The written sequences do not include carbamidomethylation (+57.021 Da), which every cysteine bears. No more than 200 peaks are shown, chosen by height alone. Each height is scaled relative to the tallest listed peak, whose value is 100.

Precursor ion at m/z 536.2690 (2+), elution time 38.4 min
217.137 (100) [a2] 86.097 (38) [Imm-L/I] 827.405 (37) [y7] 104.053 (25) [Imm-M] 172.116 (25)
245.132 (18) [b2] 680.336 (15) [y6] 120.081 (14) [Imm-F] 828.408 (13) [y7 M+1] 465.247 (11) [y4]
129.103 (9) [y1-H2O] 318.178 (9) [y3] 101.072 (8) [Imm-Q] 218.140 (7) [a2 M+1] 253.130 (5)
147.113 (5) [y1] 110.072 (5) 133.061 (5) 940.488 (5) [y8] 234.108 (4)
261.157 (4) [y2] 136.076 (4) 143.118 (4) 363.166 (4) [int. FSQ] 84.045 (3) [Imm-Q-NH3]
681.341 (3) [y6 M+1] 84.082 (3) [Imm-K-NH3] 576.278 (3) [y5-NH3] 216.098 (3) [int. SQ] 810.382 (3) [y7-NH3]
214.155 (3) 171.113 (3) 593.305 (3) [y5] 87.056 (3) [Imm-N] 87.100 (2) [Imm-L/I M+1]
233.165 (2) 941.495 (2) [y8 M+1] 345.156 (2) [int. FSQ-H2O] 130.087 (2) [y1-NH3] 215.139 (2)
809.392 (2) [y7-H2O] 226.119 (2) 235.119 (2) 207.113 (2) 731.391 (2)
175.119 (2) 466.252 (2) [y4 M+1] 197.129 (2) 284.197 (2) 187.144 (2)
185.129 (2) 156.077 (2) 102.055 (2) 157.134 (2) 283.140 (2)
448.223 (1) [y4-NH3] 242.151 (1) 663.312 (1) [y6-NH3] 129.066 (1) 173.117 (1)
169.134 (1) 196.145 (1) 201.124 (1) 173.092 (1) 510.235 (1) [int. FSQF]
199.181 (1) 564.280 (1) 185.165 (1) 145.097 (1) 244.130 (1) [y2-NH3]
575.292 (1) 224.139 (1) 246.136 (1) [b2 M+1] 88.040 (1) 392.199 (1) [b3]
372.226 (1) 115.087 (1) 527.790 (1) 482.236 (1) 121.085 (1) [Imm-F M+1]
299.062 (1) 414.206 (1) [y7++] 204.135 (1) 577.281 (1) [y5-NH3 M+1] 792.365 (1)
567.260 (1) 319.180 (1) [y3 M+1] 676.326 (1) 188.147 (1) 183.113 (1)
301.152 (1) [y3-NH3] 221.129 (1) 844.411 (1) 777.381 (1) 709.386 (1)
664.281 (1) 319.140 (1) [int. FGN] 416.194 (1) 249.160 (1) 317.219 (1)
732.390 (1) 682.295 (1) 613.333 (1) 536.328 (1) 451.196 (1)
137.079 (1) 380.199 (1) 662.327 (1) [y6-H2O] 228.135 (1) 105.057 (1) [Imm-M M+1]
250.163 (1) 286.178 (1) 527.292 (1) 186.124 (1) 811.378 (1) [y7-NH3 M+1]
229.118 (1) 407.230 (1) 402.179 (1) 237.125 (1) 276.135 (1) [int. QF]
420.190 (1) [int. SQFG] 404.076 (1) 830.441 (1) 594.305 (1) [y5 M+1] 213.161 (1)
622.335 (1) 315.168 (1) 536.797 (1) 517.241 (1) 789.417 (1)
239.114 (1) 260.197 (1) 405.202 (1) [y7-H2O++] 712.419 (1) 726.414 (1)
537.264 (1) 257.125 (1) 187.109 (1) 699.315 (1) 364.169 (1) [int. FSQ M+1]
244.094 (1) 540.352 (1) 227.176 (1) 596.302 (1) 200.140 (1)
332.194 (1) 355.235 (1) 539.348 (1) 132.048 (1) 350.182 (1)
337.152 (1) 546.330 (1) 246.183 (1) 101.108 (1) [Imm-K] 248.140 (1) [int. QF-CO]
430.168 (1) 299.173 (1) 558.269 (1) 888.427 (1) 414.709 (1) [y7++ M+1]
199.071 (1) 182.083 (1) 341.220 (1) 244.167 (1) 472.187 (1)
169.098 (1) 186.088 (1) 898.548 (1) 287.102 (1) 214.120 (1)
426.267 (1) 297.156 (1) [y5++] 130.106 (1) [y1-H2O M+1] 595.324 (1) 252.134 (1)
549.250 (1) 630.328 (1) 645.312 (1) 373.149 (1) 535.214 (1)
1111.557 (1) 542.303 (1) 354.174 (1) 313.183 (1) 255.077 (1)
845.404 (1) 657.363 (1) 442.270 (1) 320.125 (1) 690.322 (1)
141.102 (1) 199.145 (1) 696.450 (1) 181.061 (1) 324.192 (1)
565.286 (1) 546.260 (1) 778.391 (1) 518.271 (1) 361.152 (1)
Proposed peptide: MIFSQFGNK
Probability: 99%
Modified residues: none | Chemical formula: C49H74N12O13S | Monoisotopic mass: 1070.5219 Da | Matched intensity: 71% | Cleavages seen: 8 of 8 | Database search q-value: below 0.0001 | Source protein: Valine--pyruvate transaminase (GPY51_07985, A0A6L9JPZ8) | Protein positions: 1-9 | Protein's organism: Photorhabdus laumondii | Measured neutral mass: 1070.523 Da | Order taken from the database: none

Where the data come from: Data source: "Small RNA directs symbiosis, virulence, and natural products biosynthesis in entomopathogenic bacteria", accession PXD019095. This one is from Photorhabdus laumondii. The proteins had been digested by trypsin. The instrument in this experiment was Q Exactive.